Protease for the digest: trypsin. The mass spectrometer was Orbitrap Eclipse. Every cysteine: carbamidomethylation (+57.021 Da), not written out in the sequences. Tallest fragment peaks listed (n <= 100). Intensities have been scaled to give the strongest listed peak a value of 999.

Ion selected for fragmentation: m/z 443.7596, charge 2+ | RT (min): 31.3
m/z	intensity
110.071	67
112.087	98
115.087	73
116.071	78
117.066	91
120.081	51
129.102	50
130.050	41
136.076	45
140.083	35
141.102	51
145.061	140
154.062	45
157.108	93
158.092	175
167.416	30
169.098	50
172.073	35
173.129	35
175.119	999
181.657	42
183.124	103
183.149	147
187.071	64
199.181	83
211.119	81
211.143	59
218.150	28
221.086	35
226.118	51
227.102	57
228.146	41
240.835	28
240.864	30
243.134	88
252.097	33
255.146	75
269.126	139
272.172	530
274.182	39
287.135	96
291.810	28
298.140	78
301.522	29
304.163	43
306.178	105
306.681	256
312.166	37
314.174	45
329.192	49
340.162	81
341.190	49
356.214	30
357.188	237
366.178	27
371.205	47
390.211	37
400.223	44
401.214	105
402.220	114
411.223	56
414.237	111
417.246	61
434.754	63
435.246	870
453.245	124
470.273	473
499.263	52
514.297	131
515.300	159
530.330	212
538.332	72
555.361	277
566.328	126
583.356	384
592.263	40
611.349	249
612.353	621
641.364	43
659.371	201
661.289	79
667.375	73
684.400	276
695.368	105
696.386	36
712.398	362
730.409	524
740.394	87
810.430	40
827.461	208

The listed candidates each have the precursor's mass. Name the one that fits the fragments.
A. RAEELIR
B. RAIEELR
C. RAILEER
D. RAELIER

D
Matched b and y ions stand at 7 for A, 7 for B, 7 for C and 11 for D.

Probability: 0.99
Ion assignments: {"imm R-NH3": 112.087, "y1-H2O": 157.108, "y1-NH3": 158.092, "y1": 175.119, "b2-NH3": 211.119, "b2": 228.146, "int(EL)": 243.134, "y2-NH3": 287.135, "y2": 304.163, "a3": 329.192, "b3-NH3": 340.162, "b3": 357.188, "y3-NH3": 400.223, "y3": 417.246, "precursor-H2O 2+": 434.754, "precursor-NH3 2+": 435.246, "b4-NH3": 453.245, "b4": 470.273, "y4": 530.330, "a5": 555.361, "b5-NH3": 566.328, "b5": 583.356, "y5-H2O": 641.364, "y5": 659.371, "a6": 684.400, "b6-NH3": 695.368, "b6": 712.398, "y6": 730.409}
Likely co-fragmented peptide: SGEPIEPR, 2+, precursor 442.73. Ions: b2 145.061, y2 272.172, y3 401.214, y4 514.297, y5 611.349, y6 740.394